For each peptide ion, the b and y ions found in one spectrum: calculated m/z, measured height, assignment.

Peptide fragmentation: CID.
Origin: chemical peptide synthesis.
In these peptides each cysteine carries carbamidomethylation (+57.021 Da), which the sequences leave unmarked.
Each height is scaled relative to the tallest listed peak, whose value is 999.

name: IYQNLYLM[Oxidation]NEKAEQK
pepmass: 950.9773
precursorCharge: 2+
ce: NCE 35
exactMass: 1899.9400
masses: [275.171,277.155,404.214,405.213,475.251,497.237,519.256,553.779,603.346,632.340,635.311,691.853,732.389,748.874,749.374,795.404,812.904,813.895,846.432,877.925,894.435,908.488,993.467,1055.523,1106.551,1169.566,1269.614,1298.609,1382.698,1426.703,1496.741,1497.741,1624.800,1626.783,1754.842]
heights: [46,19,66,76,271,7,164,21,277,261,26,57,100,279,279,263,301,87,388,102,210,155,456,84,665,34,999,179,181,68,183,265,29,323,66]
annotation: ["y2","b2","y3","b3","y4","y8 2+","b4","y9 2+","y5","b5","y10 2+","y11 2+","y6","y12 2+","b12 2+","b6","y13 2+","b13 2+","y7","b14 2+","y14 2+","b7","y8","b8","y9","b9","y10","b10","y11","b11","y12","b12","y13","b13","b14"]

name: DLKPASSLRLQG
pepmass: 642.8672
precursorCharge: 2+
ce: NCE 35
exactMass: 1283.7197
masses: [204.098,229.118,317.182,337.203,350.187,357.213,416.238,454.266,464.764,473.283,484.780,525.303,528.812,541.322,585.354,586.367,605.351,612.335,673.399,699.367,760.431,812.451,831.468,928.521,968.552,1056.616,1081.636]
heights: [2,2,2,1,1,20,1,11,50,16,4,11,230,7,185,98,68,13,21,4,34,7,27,999,9,6,8]
annotation: ["y2","b2","y3","y6 2+","b7 2+","b3","y8 2+","b4","y9 2+","y4","b9 2+","b5","y10 2+","b10 2+","y11 2+","y5","b11 2+","b6","y6","b7","y7","b8","y8","y9","b9","y10","b10"]

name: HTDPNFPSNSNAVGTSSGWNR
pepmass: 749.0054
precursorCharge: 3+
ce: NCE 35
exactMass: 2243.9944
masses: [226.100,238.124,239.114,283.122,289.162,310.151,354.141,356.656,404.191,405.182,432.702,451.194,475.241,482.236,505.720,517.754,532.263,549.236,565.237,574.776,606.257,618.292,619.295,641.776,675.313,691.310,706.327,712.305,718.829,719.821,767.356,770.345,807.374,809.358,813.861,840.890,857.377,864.396,885.888,896.390,897.911,946.438,963.464,978.927,1010.433,1034.501,1035.949,1054.475,1097.465,1148.544,1211.508,1235.576,1282.545,1349.619,1381.613,1533.704]
heights: [17,4,9,7,41,26,58,12,16,8,41,10,73,103,9,46,237,37,116,39,78,70,335,713,90,999,247,694,42,295,309,213,92,10,260,64,207,686,83,20,10,165,146,125,76,40,81,29,13,17,27,25,102,13,63,18]
annotation: ["b4 2+","y3 2+","b2","b5 2+","y2","y5 2+","b3","b6 2+","y7 2+","b7 2+","y8 2+","b4","y3","y9 2+","b9 2+","y10 2+","y4","b10 2+","b5","y11 2+","b11 2+","y12 2+","y5","b12 2+","y13 2+","b13 2+","y6","b6","y14 2+","b14 2+","y15 2+","b15 2+","y7","b7","b16 2+","y16 2+","b17 2+","y8","b18 2+","b8","y17 2+","y18 2+","y9","b19 2+","b9","y10","b20 2+","y20 2+","b10","y11","b11","y12","b12","y13","b13","y15"]

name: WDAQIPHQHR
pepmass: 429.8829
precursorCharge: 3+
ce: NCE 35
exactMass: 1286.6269
masses: [175.119,289.151,302.114,312.178,337.678,373.151,394.220,440.236,458.249,488.735,493.768,501.209,551.281,557.265,577.295,614.293,674.348,711.346,787.432,915.491]
heights: [85,28,199,27,176,54,152,31,161,13,990,5,999,30,14,28,104,13,5,1]
annotation: ["y1","y4 2+","b2","y2","y5 2+","b3","y6 2+","y3","y7 2+","b8 2+","y8 2+","b4","y9 2+","b9 2+","y4","b5","y5","b6","y6","y7"]

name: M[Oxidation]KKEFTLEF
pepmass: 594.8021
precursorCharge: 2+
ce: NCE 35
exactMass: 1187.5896
masses: [267.141,276.138,295.129,340.675,391.199,404.233,408.213,447.741,457.237,509.261,512.263,521.284,533.275,656.329,680.344,781.391,785.372,894.475,913.467,1023.518,1041.562]
heights: [3,36,67,6,20,22,26,123,56,26,999,181,54,25,105,104,14,303,90,74,14]
annotation: ["b4 2+","b2","y2","b5 2+","b6 2+","b3","y3","b7 2+","y7 2+","y4","b8 2+","y8 2+","b4","y5","b5","b6","y6","b7","y7","b8","y8"]

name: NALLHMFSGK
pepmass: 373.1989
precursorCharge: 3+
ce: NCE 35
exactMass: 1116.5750
masses: [146.087,147.113,186.087,204.134,275.161,285.141,291.166,299.171,340.681,353.671,410.213,412.255,414.215,438.235,466.755,486.242,502.273,549.314,569.275,680.355,706.334,819.418]
heights: [2,65,170,5,9,30,29,117,9,207,658,8,1,39,999,9,208,4,26,1,12,1]
annotation: ["y3 2+","y1","b2","y2","b5 2+","y5 2+","y3","b3","b6 2+","y6 2+","y7 2+","b4","b7 2+","y4","y8 2+","b9 2+","y9 2+","b5","y5","b6","y6","y7"]

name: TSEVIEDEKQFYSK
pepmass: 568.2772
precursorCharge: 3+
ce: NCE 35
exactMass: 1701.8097
masses: [189.087,199.108,234.145,318.130,336.671,397.208,400.719,417.198,465.240,522.753,530.282,544.277,580.278,587.275,643.817,659.325,672.335,693.351,735.343,757.872,774.352,800.430,801.388,903.394,929.473,1044.500,1173.542]
heights: [55,4,5,21,3,9,7,27,72,37,16,14,2,46,238,24,8,272,9,999,25,3,145,4,3,1,1]
annotation: ["b2","y3 2+","y2","b3","y5 2+","y3","y6 2+","b4","y7 2+","y8 2+","b5","y4","b10 2+","y9 2+","y10 2+","b6","y5","y11 2+","b12 2+","y12 2+","b7","y6","y13 2+","b8","y7","y8","y9"]

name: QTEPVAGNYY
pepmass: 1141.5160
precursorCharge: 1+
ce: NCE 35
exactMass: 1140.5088
masses: [345.145,359.156,456.209,459.187,516.209,555.277,587.246,626.314,683.336,686.314,783.367,797.379,912.410,960.442,1013.457]
heights: [3,3,7,18,7,71,131,59,20,15,999,74,122,323,10]
annotation: ["y2","b3","b4","y3","y4","b5","y5","b6","b7","y6","y7","b8","y8","b9","y9"]

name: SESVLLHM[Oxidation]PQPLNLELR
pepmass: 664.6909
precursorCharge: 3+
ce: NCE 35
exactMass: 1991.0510
masses: [209.126,217.082,265.668,288.203,304.114,322.690,379.232,403.182,417.246,427.758,457.226,505.752,516.266,530.330,540.314,569.782,613.832,618.308,629.350,644.373,674.850,682.361,731.872,738.903,757.457,766.409,788.414,795.445,844.979,852.935,854.509,888.495,913.445,953.017,982.568,1010.498,1079.621,1138.556,1226.656,1235.609]
heights: [1,61,3,27,24,5,2,32,14,185,17,35,45,39,60,739,39,29,50,118,20,197,33,382,26,23,22,452,173,36,999,649,66,3,9,3,22,81,7,1]
annotation: ["y3 2+","b2","y4 2+","y2","b3","y5 2+","y6 2+","b4","y3","y7 2+","b8 2+","b9 2+","b5","y4","y9 2+","b10 2+","y10 2+","b11 2+","b6","y5","b12 2+","y11 2+","b13 2+","y12 2+","y6","b7","b14 2+","y13 2+","y14 2+","b15 2+","y7","y15 2+","b8","y16 2+","y8","b9","y9","b10","y10","b11"]

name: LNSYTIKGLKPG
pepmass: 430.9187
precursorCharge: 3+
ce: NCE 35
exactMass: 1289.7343
masses: [151.097,173.092,228.134,236.150,300.197,301.187,315.166,356.739,407.263,410.732,414.271,439.243,471.293,478.230,488.795,532.311,559.832,579.277,589.332,599.388,608.358,692.361,712.472,813.519,820.456,877.478,976.583,990.562]
heights: [1,50,192,6,55,10,17,16,56,27,10,1,61,3,61,999,7,5,520,13,3,4,4,3,1,2,1,2]
annotation: ["y3 2+","y2","b2","y5 2+","y6 2+","y3","b3","y7 2+","y8 2+","b7 2+","y4","b8 2+","y5","b4","y9 2+","y10 2+","b10 2+","b5","y11 2+","y6","b11 2+","b6","y7","y8","b7","b8","y9","b9"]

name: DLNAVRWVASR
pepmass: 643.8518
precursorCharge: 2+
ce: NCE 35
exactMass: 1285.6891
masses: [229.118,262.151,333.188,335.188,343.161,387.722,414.198,428.227,432.257,437.256,472.775,477.761,513.267,513.280,529.796,556.796,586.338,618.336,669.368,774.437,855.447,873.505,944.542,954.516,1025.553,1058.585,1112.585]
heights: [10,9,22,1,25,5,35,4,26,7,17,1,14,14,29,3,999,92,25,4,14,3,2,38,44,1,44]
annotation: ["b2","y2","y3","b6 2+","b3","y6 2+","b4","b7 2+","y4","y7 2+","y8 2+","b8 2+","b5","b9 2+","y9 2+","b10 2+","y10 2+","y5","b6","y6","b7","y7","y8","b8","b9","y9","b10"]

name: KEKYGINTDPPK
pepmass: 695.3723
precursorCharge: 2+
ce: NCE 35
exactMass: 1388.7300
masses: [244.166,258.145,336.172,341.218,360.208,386.240,417.229,421.224,456.245,525.267,549.303,557.293,566.803,606.325,622.320,631.325,671.336,719.409,784.420,833.452,841.441,934.499,1004.505,1049.526,1132.600,1146.579,1243.632,1261.642]
heights: [62,5,1,610,1,11,1,5,3,1,9,6,21,4,22,45,19,14,4,6,39,7,50,999,23,7,6,16]
annotation: ["y2","b2","y6 2+","y3","b6 2+","b3","b7 2+","y8 2+","y4","b9 2+","b4","y5","y10 2+","b5","b11 2+","y11 2+","y6","b6","y7","b7","y8","b8","y9","b9","y10","b10","b11","y11"]

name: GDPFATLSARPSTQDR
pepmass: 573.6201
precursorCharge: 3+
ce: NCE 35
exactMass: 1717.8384
masses: [173.056,175.119,260.130,270.108,290.146,352.172,417.177,418.204,430.223,465.741,488.214,509.257,519.252,557.288,565.799,589.262,606.284,616.323,651.328,651.842,702.346,703.337,715.357,725.376,773.902,789.378,831.416,859.438,860.415,930.475,1016.516,1017.507,1113.569]
heights: [34,13,41,19,1,42,79,19,123,227,162,999,23,56,161,85,8,282,3,436,134,427,21,262,875,101,5,5,39,6,13,17,2]
annotation: ["b2","y1","y4 2+","b3","y2","y6 2+","b4","y3","y7 2+","y8 2+","b5","y9 2+","y4","b11 2+","y10 2+","b6","y5","y11 2+","b13 2+","y12 2+","b7","y6","b14 2+","y13 2+","y14 2+","b8","y15 2+","y7","b9","y8","b10","y9","b11"]